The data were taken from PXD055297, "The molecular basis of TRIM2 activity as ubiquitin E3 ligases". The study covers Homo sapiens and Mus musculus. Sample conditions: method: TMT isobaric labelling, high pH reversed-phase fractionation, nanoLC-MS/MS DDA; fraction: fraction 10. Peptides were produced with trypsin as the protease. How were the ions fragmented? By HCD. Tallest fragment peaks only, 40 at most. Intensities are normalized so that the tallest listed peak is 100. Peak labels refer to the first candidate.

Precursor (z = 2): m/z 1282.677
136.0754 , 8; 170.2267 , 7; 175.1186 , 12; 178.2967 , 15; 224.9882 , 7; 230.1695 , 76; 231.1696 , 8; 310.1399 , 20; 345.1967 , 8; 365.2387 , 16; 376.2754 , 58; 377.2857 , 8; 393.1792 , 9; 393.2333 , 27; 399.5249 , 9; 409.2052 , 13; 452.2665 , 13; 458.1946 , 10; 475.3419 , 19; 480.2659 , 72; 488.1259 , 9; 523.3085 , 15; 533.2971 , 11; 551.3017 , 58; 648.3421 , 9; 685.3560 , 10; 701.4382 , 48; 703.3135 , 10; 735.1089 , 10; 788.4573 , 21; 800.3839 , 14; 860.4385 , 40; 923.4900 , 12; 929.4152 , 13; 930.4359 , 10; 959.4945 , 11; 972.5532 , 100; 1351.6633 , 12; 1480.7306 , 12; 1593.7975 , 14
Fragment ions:
- 376.2754: y1
- 475.3419: y2
- 701.4382: y4
- 972.5532: y7
- 393.2333: b1
- 480.2659: b2
- 551.3017: b3
- 860.4385: b6
- 959.4945: b7
- 533.2971: b3-H2O
- 365.2387: a1
- 452.2665: a2
- 523.3085: a3
- 310.1399: internal PPD
- 409.2052: internal PPDV
- 685.3560: internal PPDVYL
- 136.0754: imm. Y
- 230.1695: whole tag
Top hit: [+229.1629]-YSAPPDVYLDEIPSSPEVK[+229.1629]
How sure: high
Also possible: -
Modifications: a TMT 6/10/11-plex tag on the N-terminus and a TMT 6/10/11-plex tag on K19
Chemical formula: C112[13C]8H184N22[15N]2O37
Intensity explained: 72%
Cleavages seen: 9 of 18
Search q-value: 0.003
Source protein: Serine/threonine-protein kinase WNK2 (Wnk2, Q3UH66)